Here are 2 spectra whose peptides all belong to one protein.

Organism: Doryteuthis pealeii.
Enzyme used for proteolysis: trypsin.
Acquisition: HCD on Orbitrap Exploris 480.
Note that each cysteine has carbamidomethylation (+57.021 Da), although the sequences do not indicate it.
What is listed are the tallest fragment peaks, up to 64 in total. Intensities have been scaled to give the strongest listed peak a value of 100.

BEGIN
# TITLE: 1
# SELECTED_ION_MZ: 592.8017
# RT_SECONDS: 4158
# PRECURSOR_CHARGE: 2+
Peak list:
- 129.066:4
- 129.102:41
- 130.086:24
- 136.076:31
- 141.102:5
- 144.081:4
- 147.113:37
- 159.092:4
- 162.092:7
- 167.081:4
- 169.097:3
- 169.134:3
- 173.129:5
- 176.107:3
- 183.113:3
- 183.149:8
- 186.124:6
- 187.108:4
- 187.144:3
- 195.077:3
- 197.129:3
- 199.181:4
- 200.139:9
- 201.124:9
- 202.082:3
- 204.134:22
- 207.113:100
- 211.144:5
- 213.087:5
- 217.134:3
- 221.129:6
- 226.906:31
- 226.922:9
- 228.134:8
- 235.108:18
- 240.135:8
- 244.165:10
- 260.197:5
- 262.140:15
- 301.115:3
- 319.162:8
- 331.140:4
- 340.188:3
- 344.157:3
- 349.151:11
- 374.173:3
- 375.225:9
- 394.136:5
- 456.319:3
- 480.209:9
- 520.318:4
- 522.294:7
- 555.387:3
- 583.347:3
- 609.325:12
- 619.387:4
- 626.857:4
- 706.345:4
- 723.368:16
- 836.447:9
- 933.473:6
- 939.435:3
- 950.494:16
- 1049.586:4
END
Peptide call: SFNLNSFLDK (confidence 99%)
Explained peaks:
ion	m/z
y1	147.113
y2	262.140
y3	375.225
y4	522.294
y5	609.325
y6	723.368
y7	836.447
y8	950.494
b2	235.108
b3	349.151
y1-H2O	129.102
y1-NH3	130.086
y6-NH3	706.345
y8-NH3	933.473
b3-H2O	331.140
a2	207.113
internal-NL-CO	200.139
internal-NS	202.082
internal-NL	228.134

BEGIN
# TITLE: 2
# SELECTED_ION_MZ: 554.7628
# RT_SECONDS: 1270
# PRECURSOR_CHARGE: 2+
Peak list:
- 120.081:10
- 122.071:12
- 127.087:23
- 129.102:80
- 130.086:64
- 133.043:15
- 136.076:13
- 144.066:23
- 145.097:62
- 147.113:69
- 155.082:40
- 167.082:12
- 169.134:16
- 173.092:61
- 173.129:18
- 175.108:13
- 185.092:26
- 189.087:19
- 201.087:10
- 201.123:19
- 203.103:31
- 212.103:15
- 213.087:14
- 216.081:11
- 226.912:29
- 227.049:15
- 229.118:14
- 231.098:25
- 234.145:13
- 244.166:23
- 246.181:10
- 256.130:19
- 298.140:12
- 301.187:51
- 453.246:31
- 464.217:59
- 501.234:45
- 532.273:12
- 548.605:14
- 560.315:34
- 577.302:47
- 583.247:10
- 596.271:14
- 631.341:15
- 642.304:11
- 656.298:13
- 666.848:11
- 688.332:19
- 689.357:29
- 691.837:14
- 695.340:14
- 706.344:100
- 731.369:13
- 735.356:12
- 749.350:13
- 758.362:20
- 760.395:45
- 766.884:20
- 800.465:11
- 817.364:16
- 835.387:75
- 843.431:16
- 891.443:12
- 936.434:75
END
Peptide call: ATTEEIM[Dioxidation]GPK (confidence 90%)
Explained peaks:
ion	m/z
y1	147.113
y2	244.166
y3	301.187
y4	464.217
y5	577.302
y6	706.344
y7	835.387
y8	936.434
b2	173.092
y1-H2O	129.102
y1-NH3	130.086
y6-H2O	688.332
b2-H2O	155.082
b3-H2O	256.130
a2	145.097
internal-TT-CO	175.108
internal-TT-H2O	185.092
internal-TT	203.103
internal-TE-H2O	213.087
internal-TE	231.098

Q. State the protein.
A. Clathrin assembly protein AP180 (AP180, Q9U6M6).

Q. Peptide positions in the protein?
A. ATTEEIMGPK (29-38), SFNLNSFLDK (103-112).

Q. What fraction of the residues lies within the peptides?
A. The covered part amounts to 20 of 751 residues (3%).